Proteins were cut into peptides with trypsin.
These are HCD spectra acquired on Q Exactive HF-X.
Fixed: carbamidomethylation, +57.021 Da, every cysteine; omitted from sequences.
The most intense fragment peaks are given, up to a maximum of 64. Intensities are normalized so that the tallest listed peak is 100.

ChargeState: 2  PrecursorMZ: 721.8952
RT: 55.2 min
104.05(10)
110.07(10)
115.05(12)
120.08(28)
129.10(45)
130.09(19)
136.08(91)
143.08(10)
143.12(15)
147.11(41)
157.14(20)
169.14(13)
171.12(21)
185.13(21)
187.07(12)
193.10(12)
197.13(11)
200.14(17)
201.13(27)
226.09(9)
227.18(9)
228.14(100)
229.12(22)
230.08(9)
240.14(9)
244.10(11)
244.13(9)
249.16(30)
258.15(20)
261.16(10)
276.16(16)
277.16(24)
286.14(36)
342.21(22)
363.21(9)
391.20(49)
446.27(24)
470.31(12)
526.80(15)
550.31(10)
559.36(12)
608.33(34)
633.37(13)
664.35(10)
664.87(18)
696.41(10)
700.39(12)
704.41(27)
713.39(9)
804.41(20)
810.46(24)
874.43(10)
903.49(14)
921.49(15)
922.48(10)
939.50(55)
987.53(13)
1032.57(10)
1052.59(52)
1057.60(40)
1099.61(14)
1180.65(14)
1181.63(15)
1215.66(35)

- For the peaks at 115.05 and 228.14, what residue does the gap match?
  The distance between the peaks is 113.09, which fits the residue mass of leucine or isoleucine (L/I), 113.08.

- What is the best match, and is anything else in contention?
  (carb)-ALYIENHLGIEK - 90%

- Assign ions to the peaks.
  H immonium at 110.07, b1 at 115.05, y1-H2O at 129.10, y1-NH3 at 130.09, Y immonium at 136.08, int. LG-CO at 143.12, y1 at 147.11, int. LG at 171.12, a2 at 200.14, int. EN-H2O at 226.09, b2 at 228.14, int. EN at 244.10, int. LY-CO at 249.16, y2-H2O at 258.15, y2 at 276.16, int. LY at 277.16, a3 at 363.21, b3 at 391.20, y4 at 446.27, y9^2 at 526.80, y5 at 559.36, y10^2 at 608.33, y11^2 at 664.87, y6 at 696.41, p-NH3^2 at 713.39, y7 at 810.46, y8-H2O at 921.49, y8-NH3 at 922.48, y8 at 939.50, y9 at 1052.59, y10 at 1215.66

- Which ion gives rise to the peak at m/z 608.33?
  The signal at m/z 608.33 is annotated y10^2: the last 10 residues (YIENHLGIEK), charge 2+.